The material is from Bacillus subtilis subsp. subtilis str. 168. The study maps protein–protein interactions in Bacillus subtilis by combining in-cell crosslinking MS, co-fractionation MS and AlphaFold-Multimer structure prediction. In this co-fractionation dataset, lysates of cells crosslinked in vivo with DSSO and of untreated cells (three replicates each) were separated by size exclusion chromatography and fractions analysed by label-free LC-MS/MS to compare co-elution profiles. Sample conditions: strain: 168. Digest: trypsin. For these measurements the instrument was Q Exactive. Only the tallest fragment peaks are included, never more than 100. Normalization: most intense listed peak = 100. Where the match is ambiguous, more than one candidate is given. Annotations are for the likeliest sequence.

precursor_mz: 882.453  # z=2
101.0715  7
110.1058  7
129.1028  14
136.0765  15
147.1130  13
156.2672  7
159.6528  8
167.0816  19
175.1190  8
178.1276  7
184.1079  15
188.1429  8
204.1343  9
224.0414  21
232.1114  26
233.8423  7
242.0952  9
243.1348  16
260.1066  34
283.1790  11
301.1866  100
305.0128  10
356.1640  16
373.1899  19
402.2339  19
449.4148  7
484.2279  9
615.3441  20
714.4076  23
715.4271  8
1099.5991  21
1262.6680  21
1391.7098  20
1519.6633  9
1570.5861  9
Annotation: y1 +K 147.1130, y2 +G 204.1343, y3 +P 301.1866, y4 +T 402.2339, y7 +GGV 615.3441, y8 +V 714.4076, y12 1099.5991, y13 +Y 1262.6680, y14 +E 1391.7098, b2 +QM 260.1066, b3 +L 373.1899, y1-H2O 129.1028, b2-H2O 242.0952, b3-NH3 356.1640, b4-H2O 484.2279, a1 101.0715, a2 232.1114, int LE 243.1348, Imm-Y 136.0765
Leading candidate: QMLEYGTNIVGGVTPGK (high)
Calculated mass: 1762.8924 Da
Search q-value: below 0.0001
From protein: Succinate--CoA ligase [ADP-forming] subunit alpha (sucD, P80865)
Residues: 27-43
Species: Bacillus subtilis
Measured neutral mass: 1762.891 Da